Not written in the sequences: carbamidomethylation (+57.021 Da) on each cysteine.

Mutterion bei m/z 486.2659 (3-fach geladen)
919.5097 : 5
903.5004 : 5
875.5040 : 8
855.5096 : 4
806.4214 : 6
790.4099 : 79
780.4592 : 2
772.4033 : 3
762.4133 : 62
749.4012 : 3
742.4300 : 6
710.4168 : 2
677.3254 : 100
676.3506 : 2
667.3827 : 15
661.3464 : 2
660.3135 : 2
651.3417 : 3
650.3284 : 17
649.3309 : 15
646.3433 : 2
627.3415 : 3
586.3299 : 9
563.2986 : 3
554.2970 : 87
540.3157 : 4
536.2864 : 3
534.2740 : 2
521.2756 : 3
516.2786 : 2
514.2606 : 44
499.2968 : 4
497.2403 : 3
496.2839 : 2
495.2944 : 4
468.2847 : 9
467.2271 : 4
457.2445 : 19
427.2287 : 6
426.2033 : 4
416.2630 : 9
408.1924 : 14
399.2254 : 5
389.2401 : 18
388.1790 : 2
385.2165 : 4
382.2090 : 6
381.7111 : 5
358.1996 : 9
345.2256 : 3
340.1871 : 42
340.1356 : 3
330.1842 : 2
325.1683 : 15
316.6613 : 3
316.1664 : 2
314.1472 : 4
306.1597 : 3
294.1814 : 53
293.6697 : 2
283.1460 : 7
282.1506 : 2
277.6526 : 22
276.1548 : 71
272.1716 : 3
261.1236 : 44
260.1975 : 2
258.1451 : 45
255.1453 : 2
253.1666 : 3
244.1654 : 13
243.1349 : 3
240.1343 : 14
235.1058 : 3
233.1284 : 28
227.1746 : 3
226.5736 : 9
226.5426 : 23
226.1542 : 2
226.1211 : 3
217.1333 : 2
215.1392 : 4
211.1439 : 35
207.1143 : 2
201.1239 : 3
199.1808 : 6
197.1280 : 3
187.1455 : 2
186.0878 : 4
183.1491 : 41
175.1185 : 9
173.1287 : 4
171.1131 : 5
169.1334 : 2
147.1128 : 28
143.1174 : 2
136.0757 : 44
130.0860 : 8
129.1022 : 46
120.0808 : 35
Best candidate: IRDEYIIPYFK
How sure: 0.99
Intensity explained: 64% | Bond coverage: 8 of 10 | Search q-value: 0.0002 | Taxon: Fervidobacterium pennivorans | Neutral mass: 1455.776 Da | Order taken from the database: I1-D3
Interpreted peaks: 147.1128 = y1, 294.1814 = y2, 457.2445 = y3, 554.2970 = y4, 277.6526 = y4^2, 667.3827 = y5, 780.4592 = y6, 385.2165 = b3, 514.2606 = b4, 677.3254 = b5, 790.4099 = b6, 903.5004 = b7, 129.1022 = y1-18, 130.0860 = y1-17, 536.2864 = y4-18, 253.1666 = b2-17, 497.2403 = b4-17, 772.4033 = b6-18, 649.3309 = a5, 762.4133 = a6, 875.5040 = a7, 183.1491 = internal IP-28, 199.1808 = internal II-28, 211.1439 = internal IP, 227.1746 = internal II, 233.1284 = internal PY-28, 261.1236 = internal PY, 408.1924 = internal PYF, 521.2756 = internal IPYF, 120.0808 = F immonium, 136.0757 = Y immonium

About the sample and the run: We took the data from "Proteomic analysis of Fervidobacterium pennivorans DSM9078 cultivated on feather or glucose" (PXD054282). The sample was prepared from Fervidobacterium pennivorans DSM 9078. Conditions of this sample: strain: DSM 9078; genome: CP003260. The proteins were cleaved with trypsin. For these measurements the instrument was Orbitrap Exploris 480.